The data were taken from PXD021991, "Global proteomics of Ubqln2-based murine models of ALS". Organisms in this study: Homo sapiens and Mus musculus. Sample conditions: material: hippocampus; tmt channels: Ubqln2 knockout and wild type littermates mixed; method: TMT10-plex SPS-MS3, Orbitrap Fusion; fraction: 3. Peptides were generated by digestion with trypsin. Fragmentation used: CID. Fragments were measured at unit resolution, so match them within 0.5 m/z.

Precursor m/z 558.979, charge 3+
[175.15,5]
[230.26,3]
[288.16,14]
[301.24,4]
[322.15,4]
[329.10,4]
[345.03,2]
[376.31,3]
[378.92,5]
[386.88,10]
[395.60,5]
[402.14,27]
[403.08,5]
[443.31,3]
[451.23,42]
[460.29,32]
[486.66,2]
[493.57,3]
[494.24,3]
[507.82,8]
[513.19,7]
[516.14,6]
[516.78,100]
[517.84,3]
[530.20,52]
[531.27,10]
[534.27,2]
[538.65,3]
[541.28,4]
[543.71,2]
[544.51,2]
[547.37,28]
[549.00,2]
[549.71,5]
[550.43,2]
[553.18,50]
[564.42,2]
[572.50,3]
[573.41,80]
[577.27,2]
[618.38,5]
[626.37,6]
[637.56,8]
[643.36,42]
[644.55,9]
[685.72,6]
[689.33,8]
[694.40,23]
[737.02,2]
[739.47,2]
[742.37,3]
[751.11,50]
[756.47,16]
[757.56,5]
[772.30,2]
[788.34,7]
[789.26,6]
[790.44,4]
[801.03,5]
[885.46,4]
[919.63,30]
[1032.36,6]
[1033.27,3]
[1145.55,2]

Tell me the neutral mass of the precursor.
Applying (m/z − 1.00728) × 3 yields 1673.915 Da.

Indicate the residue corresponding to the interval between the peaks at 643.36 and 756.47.
Between the peaks lies a gap of 113.11, matching leucine or isoleucine (L/I), for which the residue mass is 113.08.

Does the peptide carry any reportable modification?
Yes. On the peptide: a TMT 6/10/11-plex tag on the N-terminus.

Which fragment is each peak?
175.15: y1 +R
288.16: y2 +I
402.14: y3 +N
530.20: y4 +Q
643.36: y5 +L
322.15: y5²⁺
756.47: y6 +L
378.92: y6²⁺
885.46: y7 +E
443.31: y7²⁺
301.24: b1 +(tmt)-A
618.38: b4 +STE
689.33: b5 +A
460.29: b7²⁺ +TE
516.78: b8²⁺ +L
1145.55: b9 +L
573.41: b9²⁺
694.40: b11²⁺ +QN
751.11: b12²⁺ +I
513.19: y4-NH3
626.37: y5-NH3
386.88: b6-H2O²⁺
451.23: b7-H2O²⁺
553.18: prec-H2O³⁺
403.08: y3 13C
531.27: y4 13C
757.56: y6 13C

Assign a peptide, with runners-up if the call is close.
1. (tmt)-ASTEATELLQNIR (confident, 99%)

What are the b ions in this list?
b1, b4, b5, b7, b8, b9, b11 and b12.

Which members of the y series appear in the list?
y1, y2, y3, y4, y5, y6 and y7.

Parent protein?
Citron Rho-interacting kinase (CIT, O14578, Homo sapiens), residues 651 to 663 (other genes whose proteins hold it: 1).

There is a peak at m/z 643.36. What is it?
At m/z 643.36: y5, corresponding to the last 5 residues (LQNIR), charge 1+.